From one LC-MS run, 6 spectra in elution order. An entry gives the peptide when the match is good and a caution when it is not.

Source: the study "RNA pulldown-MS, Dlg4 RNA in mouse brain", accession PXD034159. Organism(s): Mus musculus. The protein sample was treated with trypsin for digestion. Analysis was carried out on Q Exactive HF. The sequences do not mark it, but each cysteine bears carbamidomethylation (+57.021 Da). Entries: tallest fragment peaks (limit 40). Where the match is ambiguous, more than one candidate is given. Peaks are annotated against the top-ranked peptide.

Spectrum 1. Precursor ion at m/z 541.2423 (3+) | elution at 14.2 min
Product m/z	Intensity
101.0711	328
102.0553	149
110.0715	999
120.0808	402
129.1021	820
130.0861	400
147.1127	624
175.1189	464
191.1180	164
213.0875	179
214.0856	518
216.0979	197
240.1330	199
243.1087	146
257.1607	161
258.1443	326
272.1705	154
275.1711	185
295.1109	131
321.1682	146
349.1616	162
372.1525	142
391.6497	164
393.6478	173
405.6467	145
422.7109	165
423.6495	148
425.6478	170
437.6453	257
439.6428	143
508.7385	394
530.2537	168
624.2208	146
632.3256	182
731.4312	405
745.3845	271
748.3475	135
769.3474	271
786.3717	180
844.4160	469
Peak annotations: y1 +K (147.11), y2 +Q (275.17), y8 (844.42), y8(2+) (422.71), b2 +NT (216.10), y1-18 (129.10), y1-17 (130.09), y2-18 (257.16), y2-17 (258.14), Imm-Q (101.07)
Sequence: NTDQATM(ox)PDNTAAQK (confidence 90%)
Formula: C63H104N20O28S; Explained intensity: 33%; Source protein: Myosin-14 (Myh14, Q6URW6)

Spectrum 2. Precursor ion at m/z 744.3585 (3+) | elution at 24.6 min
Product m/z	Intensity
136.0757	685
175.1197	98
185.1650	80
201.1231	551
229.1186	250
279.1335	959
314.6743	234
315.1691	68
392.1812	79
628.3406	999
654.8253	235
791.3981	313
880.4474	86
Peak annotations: y1 +R (175.12), y6 (628.34), y6(2+) (314.67), y7 +Y (791.40), b2 +DL (229.12), b3 +Y (392.18), a2 (201.12), Imm-Y (136.08)
Sequence: DLYANTVLSGGTTM(ox)YPGIADR (confidence 45%); alternatively DLYANTVLSGGTTM(ox)YPGLADR (confidence 45%)

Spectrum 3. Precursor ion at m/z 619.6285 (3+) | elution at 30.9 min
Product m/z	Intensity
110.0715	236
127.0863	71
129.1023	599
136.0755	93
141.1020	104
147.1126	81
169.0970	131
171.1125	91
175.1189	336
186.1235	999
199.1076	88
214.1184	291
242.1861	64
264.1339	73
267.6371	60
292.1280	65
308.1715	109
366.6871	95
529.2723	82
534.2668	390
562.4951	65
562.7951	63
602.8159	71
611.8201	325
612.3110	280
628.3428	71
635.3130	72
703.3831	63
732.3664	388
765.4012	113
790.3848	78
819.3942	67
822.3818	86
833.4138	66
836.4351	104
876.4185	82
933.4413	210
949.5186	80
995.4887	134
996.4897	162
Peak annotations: y1 +R (175.12), y4 +PFD (534.27), y4(2+) (267.64), y5 +T (635.31), y6 +P (732.37), y6(2+) (366.69), y7 +S (819.39), y8 +G (876.42), y9 +G (933.44), y15(2+) (822.38), b2 +NV (214.12), y15-64(2+) (790.38), a2 (186.12), LG internal (171.11), PT internal (199.11), LGH internal (308.17), Imm-H (110.07)
Sequence: NVLGHM(ox)QQGGSPTPFDR (confidence 99%)
Formula: C78H121N25O26S; Explained intensity: 55%; Source protein: ATP-dependent 6-phosphofructokinase, muscle type (Pfkm, P47857)

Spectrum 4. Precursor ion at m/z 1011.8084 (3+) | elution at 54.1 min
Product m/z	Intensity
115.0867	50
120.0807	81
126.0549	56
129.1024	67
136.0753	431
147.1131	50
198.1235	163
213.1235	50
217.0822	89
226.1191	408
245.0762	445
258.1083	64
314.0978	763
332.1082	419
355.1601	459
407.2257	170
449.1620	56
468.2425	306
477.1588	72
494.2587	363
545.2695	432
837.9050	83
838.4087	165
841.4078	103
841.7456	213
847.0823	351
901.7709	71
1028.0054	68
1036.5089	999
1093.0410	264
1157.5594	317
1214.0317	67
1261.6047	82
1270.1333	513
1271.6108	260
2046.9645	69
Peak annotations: y1 +K (147.11), y3 +PY (407.23), y4 +S (494.26), y15(2+) (837.91), y19(2+) (1036.51), y20(2+) +L (1093.04), y21(2+) +E (1157.56), y23(2+) +PQ (1270.13), b2 +DE (245.08), b3 +S (332.11), y1-18 (129.10), y19-17(2+) (1028.01), y23-17(2+) (1261.60), b3-18 (314.10), b4-18 (477.16), a2 (217.08), PQ-28 internal (198.12), PQ internal (226.12), QE internal (258.11), PQE internal (355.16), PQEL internal (468.24), Imm-F (120.08), Imm-Y (136.08), y15(2+) iso1 (838.41)
Sequence: DESYPQELPNSVSTYRPFGLGSDSPYK (confidence 90%)
Formula: C135H197N33O47; Explained intensity: 79%; Source protein: Regulation of nuclear pre-mRNA domain-containing protein 2 (Rprd2, Q6NXI6)

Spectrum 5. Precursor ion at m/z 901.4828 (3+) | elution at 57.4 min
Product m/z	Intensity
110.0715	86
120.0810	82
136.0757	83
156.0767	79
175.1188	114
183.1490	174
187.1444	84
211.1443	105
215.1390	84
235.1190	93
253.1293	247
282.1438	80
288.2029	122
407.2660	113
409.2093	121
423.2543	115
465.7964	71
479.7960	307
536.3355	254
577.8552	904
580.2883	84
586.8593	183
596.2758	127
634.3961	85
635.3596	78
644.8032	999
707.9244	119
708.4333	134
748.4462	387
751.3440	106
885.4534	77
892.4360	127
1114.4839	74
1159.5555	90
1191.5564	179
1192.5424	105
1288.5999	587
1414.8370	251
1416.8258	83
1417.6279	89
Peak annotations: y1 +R (175.12), y8 (892.44), y11 +PSD (1191.56), y11(2+) (596.28), y12 +P (1288.60), y12(2+) (644.80), y13 +E (1417.63), b5 (635.36), b6 +L (748.45), b7(2+) +P (423.25), b8(2+) +L (479.80), b9(2+) +L (536.34), b10(2+) +T (586.86), b12 +IE (1414.84), b12(2+) (707.92), b10-18(2+) (577.86), b11-18(2+) (634.40), LP-28 internal (183.15), LT-28 internal (187.14), LP internal (211.14), LT internal (215.14), PPS internal (282.14), Imm-H (110.07)
Sequence: LRVEHLPLLTIEPPSDSSVELSDR (confidence 90%)
Formula: C118H196N32O40; Explained intensity: 76%; Source protein: IQ motif and SEC7 domain-containing protein 1 (Iqsec1, Q8R0S2)

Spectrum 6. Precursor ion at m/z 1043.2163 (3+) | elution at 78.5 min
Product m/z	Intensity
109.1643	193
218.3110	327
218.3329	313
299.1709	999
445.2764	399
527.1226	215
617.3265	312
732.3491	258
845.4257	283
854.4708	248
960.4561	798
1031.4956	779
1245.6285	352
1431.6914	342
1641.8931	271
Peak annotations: y4 (445.28), y6 +GD (617.33), y7 +D (732.35), y8 +I (845.43), y9 +D (960.46), y10 +A (1031.50), y12 +TL (1245.63), y13 +W (1431.69), b3 +NAL (299.17), b8 (854.47)
Sequence: NALLQSNLSQTQLATIWTLADIDGDGQLK (confidence 90%)
Formula: C136H223N37O47; Explained intensity: 78%